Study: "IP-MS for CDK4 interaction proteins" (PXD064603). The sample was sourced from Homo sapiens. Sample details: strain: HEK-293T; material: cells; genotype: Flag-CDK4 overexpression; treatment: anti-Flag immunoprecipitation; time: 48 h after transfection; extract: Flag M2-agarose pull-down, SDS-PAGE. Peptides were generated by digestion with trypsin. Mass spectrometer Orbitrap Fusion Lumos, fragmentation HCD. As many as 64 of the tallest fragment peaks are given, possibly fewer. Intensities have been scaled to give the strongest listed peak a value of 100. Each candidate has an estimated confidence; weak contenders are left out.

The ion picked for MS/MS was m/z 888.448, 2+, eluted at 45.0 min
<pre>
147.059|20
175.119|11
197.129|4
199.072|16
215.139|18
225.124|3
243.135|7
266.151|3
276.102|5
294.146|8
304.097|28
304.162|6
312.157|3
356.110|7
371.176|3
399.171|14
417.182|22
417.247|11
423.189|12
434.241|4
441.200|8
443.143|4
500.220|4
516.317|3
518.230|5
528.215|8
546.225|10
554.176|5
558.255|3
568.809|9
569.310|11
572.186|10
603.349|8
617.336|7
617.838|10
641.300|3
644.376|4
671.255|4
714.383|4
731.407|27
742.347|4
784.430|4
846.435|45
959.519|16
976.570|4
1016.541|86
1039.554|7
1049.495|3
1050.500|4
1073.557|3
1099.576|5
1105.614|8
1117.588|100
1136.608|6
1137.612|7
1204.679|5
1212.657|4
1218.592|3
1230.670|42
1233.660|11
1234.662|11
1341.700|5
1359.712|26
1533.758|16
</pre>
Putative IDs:
  EIC(pam)ELTGIDQSVLER - 0.90
Modifications: propionamide on C3
Elemental formula: C74H126N20O28S
Calculated mass: 1774.8771 Da
Intensity explained: 70%
Species: Homo sapiens
Order not shown by the fragments: E1-I2
Peak identities: {"y(10)": 1117.59, "y(9)": 1016.54, "y(7)": 846.44, "y(11)": 1230.67, "C(pam)E internal": 304.10, "y(6)": 731.41, "y(12)": 1359.71, "b(3)": 417.18, "a(2)": 215.14, "y(13)": 1533.76, "y(8)": 959.52, "b(3)-H2O": 399.17, "y(1)": 175.12, "y(3)": 417.25, "b(4)": 546.23, "b(4)-H2O": 528.22, "y(5)": 603.35, "b(2)": 243.14, "y(2)": 304.16, "C(pam)E-CO internal": 276.10, "y(12)-H2O": 1341.70, "y(10)-H2O": 1099.58, "a(4)": 518.23, "b(6)-H2O": 742.35, "y(6)-NH3": 714.38, "y(11)-H2O": 1212.66, "b(5)-H2O": 641.30, "b(2)-H2O": 225.12, "y(4)": 516.32}